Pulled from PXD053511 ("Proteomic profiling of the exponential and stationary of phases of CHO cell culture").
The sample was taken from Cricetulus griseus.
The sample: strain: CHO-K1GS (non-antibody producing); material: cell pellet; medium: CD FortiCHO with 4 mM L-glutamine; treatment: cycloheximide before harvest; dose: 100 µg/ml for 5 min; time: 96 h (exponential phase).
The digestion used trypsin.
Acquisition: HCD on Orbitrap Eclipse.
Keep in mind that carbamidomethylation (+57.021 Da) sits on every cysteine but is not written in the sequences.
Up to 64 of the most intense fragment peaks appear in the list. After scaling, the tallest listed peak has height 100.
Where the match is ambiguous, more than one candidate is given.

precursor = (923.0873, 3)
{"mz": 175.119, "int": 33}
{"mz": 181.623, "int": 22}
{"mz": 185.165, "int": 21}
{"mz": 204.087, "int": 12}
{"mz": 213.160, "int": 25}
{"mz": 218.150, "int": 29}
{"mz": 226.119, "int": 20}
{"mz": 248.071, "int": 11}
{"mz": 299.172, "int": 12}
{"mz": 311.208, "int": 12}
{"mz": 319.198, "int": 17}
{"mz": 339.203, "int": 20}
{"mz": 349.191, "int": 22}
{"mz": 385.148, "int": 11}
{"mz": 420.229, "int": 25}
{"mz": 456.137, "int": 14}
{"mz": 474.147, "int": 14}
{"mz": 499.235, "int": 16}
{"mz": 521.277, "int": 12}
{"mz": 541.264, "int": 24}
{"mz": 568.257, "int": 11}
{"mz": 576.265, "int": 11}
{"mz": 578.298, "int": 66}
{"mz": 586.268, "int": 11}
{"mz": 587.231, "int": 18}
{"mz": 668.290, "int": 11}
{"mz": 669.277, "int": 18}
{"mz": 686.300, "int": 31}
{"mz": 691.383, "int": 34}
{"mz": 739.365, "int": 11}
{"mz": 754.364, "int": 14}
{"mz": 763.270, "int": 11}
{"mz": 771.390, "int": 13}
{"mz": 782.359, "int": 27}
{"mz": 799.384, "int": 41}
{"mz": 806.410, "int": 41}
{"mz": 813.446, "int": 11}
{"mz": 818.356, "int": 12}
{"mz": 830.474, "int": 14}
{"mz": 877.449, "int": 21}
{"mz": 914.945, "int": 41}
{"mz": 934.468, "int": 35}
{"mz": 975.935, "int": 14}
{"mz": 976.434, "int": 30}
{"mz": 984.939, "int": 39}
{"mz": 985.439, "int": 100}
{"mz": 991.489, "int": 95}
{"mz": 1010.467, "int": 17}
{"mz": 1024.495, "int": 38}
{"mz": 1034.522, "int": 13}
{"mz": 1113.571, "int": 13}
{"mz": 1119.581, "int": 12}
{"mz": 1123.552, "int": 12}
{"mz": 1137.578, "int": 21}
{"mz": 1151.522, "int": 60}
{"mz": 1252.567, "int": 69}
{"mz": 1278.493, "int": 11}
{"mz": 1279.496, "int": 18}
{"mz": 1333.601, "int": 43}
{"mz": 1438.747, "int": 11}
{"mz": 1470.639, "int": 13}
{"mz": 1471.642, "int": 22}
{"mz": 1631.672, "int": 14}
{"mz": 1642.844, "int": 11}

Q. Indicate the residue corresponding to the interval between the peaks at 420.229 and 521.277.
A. The residue mass of threonine (T) is 101.048, which matches the gap of 101.048.

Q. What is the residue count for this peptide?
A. A total of 27 residues.

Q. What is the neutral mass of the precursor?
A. 2766.240 Da. Working: subtract the proton mass 1.00728 from the m/z, then multiply by 3.

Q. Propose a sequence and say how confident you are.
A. VLEDNDLPGAICSMTCGGADIGTAMAK - very high

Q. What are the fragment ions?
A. 185.165 [a2]; 213.160 [b2]; 218.150 [y2]; 226.119 [int. PGA]; 248.071 [int. CS]; 339.203 [int. LPGA]; 349.191 [y3]; 420.229 [y4]; 474.147 [int. EDND]; 499.235 [int. PGAIC]; 521.277 [y5]; 576.265 [y12(2+)]; 578.298 [y6]; 586.268 [int. PGAICS]; 668.290 [b6-H2O]; 669.277 [b6-NH3]; 686.300 [b6]; 691.383 [y7]; 771.390 [a7]; 782.359 [b7-NH3]; 799.384 [b7]; 806.410 [y8]; 877.449 [y9]; 934.468 [y10]; 975.935 [y20-H2O(2+)]; 976.434 [y20-NH3(2+)]; 984.939 [y20(2+)]; 991.489 [y11]; 1024.495 [b10]; 1119.581 [b11-H2O]; 1137.578 [b11]; 1151.522 [y12]; 1252.567 [y13]; 1470.639 [y15]; 1471.642 [y15 M+1]

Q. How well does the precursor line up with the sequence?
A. Theoretical m/z 923.0850; mass error +2.5 ppm.

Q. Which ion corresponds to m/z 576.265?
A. The peak at m/z 576.265 is the ion y12(2+), which here means the last 12 residues (CGGADIGTAMAK), charge 2+.

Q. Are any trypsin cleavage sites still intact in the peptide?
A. Zero.

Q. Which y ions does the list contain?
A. y2, y3, y4, y5, y6, y7, y8, y9, y10, y11, y12, y13, y15 and y20.